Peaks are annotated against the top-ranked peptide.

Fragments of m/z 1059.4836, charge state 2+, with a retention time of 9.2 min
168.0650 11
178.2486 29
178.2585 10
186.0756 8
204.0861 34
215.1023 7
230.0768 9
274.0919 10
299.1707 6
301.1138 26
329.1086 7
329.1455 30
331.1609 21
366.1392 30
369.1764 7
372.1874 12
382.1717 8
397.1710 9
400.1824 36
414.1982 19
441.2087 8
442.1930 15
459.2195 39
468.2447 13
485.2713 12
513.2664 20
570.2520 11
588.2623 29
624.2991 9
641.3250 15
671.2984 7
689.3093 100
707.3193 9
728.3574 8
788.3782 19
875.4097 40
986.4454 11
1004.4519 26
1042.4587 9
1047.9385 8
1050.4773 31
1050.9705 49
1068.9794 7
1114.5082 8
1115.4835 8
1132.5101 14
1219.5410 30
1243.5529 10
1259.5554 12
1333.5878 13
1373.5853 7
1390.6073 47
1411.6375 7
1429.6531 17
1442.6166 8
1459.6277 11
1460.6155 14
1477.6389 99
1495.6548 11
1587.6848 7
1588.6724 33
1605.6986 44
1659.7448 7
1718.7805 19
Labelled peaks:
mz,ion
689.31,y6+
1477.64,y14+
1050.97,prec-NH3++
1390.61,y13+
1605.70,y15+
875.41,y8+
459.22,y4+
400.18,b4+
1588.67,y15-NH3+
1050.48,prec-H2O++
1219.54,y11+
329.15,b3+
588.26,y5+
301.11,internal DNA
1004.45,y9+
331.16,y3+
513.27,b5+
414.20,internal DNAL
788.38,y7+
1718.78,y16+
1429.65,b14+
442.19,y4-NH3+
641.33,b6+
1460.62,y14-NH3+
1132.51,y10+
1333.59,y12+
372.19,a4+
485.27,a5+
1459.63,y14-H2O+
986.45,b10+
570.25,y5-H2O+
1243.55,b12+
624.30,b6-NH3+
230.08,internal DN
1115.48,y10-NH3+
1114.51,b11+
728.36,b7+
382.17,b4-H2O+
441.21,y4-H2O+
1659.74,b16+
1373.59,y13-NH3+
215.10,b2+
1411.64,b14-H2O+
1587.68,y15-H2O+
671.30,y6-H2O+
299.17,internal NAL
Candidate sequences:
1. VDNALQSGNSQESVTEQD[Dehydrated]SK | more likely than not
2. VDNALQSGNSQESVTEQDS[Dehydrated]K | less likely
The site of the modification is ambiguous.

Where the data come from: The sample was prepared from Homo sapiens. The proteins had been digested by trypsin. These are HCD spectra acquired on Orbitrap Fusion Lumos.